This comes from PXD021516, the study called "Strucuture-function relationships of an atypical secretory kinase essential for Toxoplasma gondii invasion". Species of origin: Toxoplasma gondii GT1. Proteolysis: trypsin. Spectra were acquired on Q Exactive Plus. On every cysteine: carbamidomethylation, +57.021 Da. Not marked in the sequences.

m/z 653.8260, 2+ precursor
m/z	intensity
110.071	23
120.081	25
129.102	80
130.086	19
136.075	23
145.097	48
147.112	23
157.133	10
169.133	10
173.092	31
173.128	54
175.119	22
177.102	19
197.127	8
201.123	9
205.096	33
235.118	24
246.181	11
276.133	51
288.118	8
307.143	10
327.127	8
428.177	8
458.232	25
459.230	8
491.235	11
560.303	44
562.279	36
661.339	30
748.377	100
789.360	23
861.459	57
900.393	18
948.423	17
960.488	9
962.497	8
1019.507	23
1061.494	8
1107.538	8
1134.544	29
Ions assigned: 175.12 is y1; 491.24 is y4; 562.28 is y5; 661.34 is y6; 748.38 is y7; 861.46 is y8; 962.50 is y9; 1134.54 is y11; 173.09 is b2; 288.12 is b3; 327.13 is b4-H2O; 428.18 is b5-H2O; 145.10 is a2
Best candidate: TADGTLSVACGVR
Confidence: firm, 99%
Modifications: only the fixed ones
Error: +2.1 ppm
Backbone bonds with an ion: 9 of 12
Protein: Regulator of chromosome condensation (RCC1) repeat-containing protein (TGGT1_310290, S7US89)
Protein positions: 348-360